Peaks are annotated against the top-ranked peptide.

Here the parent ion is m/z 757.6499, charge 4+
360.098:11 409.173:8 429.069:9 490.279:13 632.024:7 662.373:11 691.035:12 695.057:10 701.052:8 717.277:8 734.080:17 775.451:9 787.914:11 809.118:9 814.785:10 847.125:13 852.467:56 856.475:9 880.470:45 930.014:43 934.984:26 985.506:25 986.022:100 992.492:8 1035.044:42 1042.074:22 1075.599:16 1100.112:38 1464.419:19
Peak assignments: 852.467: y24+++, 880.470: y17++, 930.014: y18++, 1100.112: y21++, 1042.074: y20-NH3++, 1075.599: y10, 360.098: b3, 662.373: y6, 787.914: y15++, 775.451: y7
Proposed peptide: EDDLNEIVQLVGKDALAEGDKITLETAK
Probability correct: 90%
Formula: C130H219N33O49; Monoisotopic mass: 3026.5659 Da; Error: +1.5 ppm; Intensity explained: 42%; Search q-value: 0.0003; Precursor neutral mass: 3026.570 Da; Order taken from the database: E1-D3, N5-I7, V8-L10, G12-K13, D14-E18, G19-K21, T23-K28

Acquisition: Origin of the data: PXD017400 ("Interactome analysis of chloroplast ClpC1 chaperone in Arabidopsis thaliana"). Sample organism: Arabidopsis thaliana. Sample conditions: material: rosette leaf, StrepTactin affinity eluate. Digest: trypsin. Acquisition was done on Q Exactive.